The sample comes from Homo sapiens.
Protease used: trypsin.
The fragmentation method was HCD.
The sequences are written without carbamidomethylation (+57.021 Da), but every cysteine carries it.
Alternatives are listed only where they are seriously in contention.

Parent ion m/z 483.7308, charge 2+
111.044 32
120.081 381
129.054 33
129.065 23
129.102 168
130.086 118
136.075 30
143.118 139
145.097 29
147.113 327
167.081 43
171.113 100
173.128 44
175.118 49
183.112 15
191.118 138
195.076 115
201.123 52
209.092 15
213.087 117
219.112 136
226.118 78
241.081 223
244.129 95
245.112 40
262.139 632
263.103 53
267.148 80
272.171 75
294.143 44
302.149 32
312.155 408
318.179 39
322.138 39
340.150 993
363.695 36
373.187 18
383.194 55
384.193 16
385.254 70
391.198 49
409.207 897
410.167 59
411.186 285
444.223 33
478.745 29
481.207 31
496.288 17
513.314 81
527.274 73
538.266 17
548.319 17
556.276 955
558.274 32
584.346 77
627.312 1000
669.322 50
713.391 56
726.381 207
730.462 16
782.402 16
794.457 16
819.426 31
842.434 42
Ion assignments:
627.31: y5
340.15: b3
556.28: y4
409.21: y3
262.14: y2
312.16: a3
120.08: immonium F
147.11: y1
411.19: b4
241.08: b2
726.38: y6
129.10: y1-H2O
143.12: internal-VA-CO
191.12: internal-AF-CO
219.11: internal-AF
130.09: y1-NH3
213.09: a2
171.11: internal-VA
244.13: y2-H2O
410.17: internal-FFD
383.19: a4
263.10: internal-FD
391.20: y3-H2O
245.11: y2-NH3
322.14: b3-H2O
318.18: internal-VAF
363.70: y6^2+
481.21: internal-AFFD
538.27: y4-H2O
Proposed sequence: (pyro)-QEVAFFDK [very strong, 99%]
Modified residues: cyclisation to pyroglutamate on the N-terminus
Molecular formula: C46H63N9O14
Calculated mass: 965.4494 Da
Explained intensity: 84%
Backbone bonds with an ion: 6 of 7
Protein's organism: Homo sapiens
Neutral mass: 965.447 Da
Order not shown by the fragments: Q1-E2